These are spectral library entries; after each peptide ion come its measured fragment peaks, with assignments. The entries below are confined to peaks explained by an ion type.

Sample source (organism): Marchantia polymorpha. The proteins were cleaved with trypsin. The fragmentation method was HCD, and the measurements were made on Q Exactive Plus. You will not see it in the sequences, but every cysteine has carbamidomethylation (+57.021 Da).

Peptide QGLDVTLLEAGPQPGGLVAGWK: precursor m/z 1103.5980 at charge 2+
(101.071 | 10) a1
(129.102 | 7) y1-H2O
(147.112 | 11) y1
(299.170 | 9) b3
(333.190 | 8) y2
(385.205 | 7) GLDV internal
(390.211 | 23) y3
(396.184 | 13) b4-H2O
(397.169 | 22) b4-NH3
(414.196 | 20) b4
(461.249 | 28) y4
(485.267 | 9) a5
(496.238 | 12) b5-NH3
(513.264 | 10) b5
(560.319 | 14) y5
(596.302 | 15) b6-H2O
(597.287 | 24) b6-NH3
(614.309 | 9) b6
(709.382 | 17) b7-H2O
(727.394 | 17) b7
(822.463 | 11) b8-H2O
(823.455 | 14) b8-NH3
(840.474 | 11) b8
(884.494 | 91) y9
(951.506 | 13) b9-H2O
(969.515 | 11) b9
(1022.546 | 7) b10-H2O
(1040.562 | 15) b10
(1094.588 | 19) precursor-H2O^2
(1097.571 | 10) b11
(1109.603 | 59) y11
(1166.626 | 100) y12
(1237.663 | 71) y13
(1348.685 | 9) y14-H2O
(1366.699 | 65) y14
(1479.792 | 44) y15
(1592.864 | 19) y16
(1693.921 | 27) y17
Conf.: 0.99

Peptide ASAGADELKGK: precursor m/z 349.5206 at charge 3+
(101.071 | 26) AG-CO internal
(102.055 | 7) E immonium
(129.066 | 38) AG internal
(129.102 | 41) y1-H2O
(130.086 | 6) y1-NH3
(131.081 | 100) a2
(141.066 | 17) b2-H2O
(147.113 | 13) y1
(159.076 | 62) b2
(186.123 | 5) y2-H2O
(187.071 | 6) AD internal
(200.103 | 7) AGA internal
(204.134 | 25) y2
(212.102 | 6) b3-H2O
(216.097 | 11) SAG internal
(242.186 | 10) LK internal
(244.092 | 11) GAD internal
(245.076 | 10) DE internal
(278.676 | 5) y5-H2O^2
(314.219 | 5) y3-H2O
(315.130 | 4) AGAD internal
(316.112 | 4) ADE internal
(332.228 | 19) y3
(345.194 | 14) y6^2
(358.159 | 4) DEL internal
(373.134 | 5) GADE internal
(380.712 | 21) y7^2
(400.219 | 4) y8-H2O^2
(409.224 | 50) y8^2
(444.741 | 17) y9^2
(445.312 | 15) y4
(488.259 | 4) y10^2
(556.345 | 6) y5-H2O
(574.354 | 17) y5
(689.381 | 39) y6
(760.414 | 15) y7
(817.440 | 30) y8
Conf.: 0.99

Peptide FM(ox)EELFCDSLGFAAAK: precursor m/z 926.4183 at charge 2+
(102.055 | 11) E immonium
(120.080 | 75) F immonium
(129.102 | 28) y1-H2O
(130.086 | 12) y1-NH3
(147.112 | 31) y1
(171.112 | 8) LG internal
(200.139 | 13) y2-H2O
(201.122 | 12) y2-NH3
(215.138 | 12) EL-CO internal
(218.149 | 25) y2
(231.112 | 18) b2-CH4SO
(243.133 | 8) EL internal
(259.092 | 9) EE internal
(277.084 | 22) M(ox)E internal
(289.186 | 22) y3
(295.110 | 94) b2
(360.154 | 15) b3-CH4SO
(360.222 | 39) y4
(372.177 | 8) EEL internal
(406.125 | 21) M(ox)EE internal
(424.150 | 44) b3
(489.194 | 12) b4-CH4SO
(507.289 | 15) y5
(525.198 | 10) a4
(553.194 | 49) b4
(564.311 | 46) y6
(602.278 | 11) b5-CH4SO
(638.282 | 18) a5
(666.283 | 14) b5
(677.390 | 11) y7
(764.426 | 31) y8
(879.453 | 29) y9
(917.413 | 11) precursor-H2O^2
(1039.484 | 78) y10
(1186.551 | 100) y11
(1299.633 | 42) y12
(1539.694 | 10) y14-H2O
(1557.718 | 34) y14
Conf.: 0.99

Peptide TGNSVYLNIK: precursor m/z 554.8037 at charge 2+
(129.102 | 19) y1-H2O
(130.086 | 13) y1-NH3
(131.081 | 30) a2
(136.075 | 34) Y immonium
(147.112 | 23) y1
(159.076 | 56) b2
(159.112 | 7) SV-CO internal
(169.096 | 9) SV-H2O internal
(174.087 | 7) NS-CO internal
(187.108 | 9) SV internal
(200.139 | 7) LN-CO internal
(202.082 | 12) NS internal
(228.133 | 13) LN internal
(260.197 | 13) y2
(273.119 | 22) b3
(277.154 | 7) YL internal
(301.151 | 7) NSV internal
(342.139 | 17) b4-H2O
(357.213 | 11) y3-NH3
(360.151 | 12) b4
(374.240 | 30) y3
(391.197 | 26) YLN internal
(441.209 | 6) b5-H2O
(487.322 | 30) y4
(650.385 | 100) y5
(749.451 | 38) y6
(836.485 | 41) y7
(933.494 | 7) y8-NH3
(950.524 | 17) y8
(990.525 | 9) y9-NH3
(1007.553 | 13) y9
Conf.: 0.99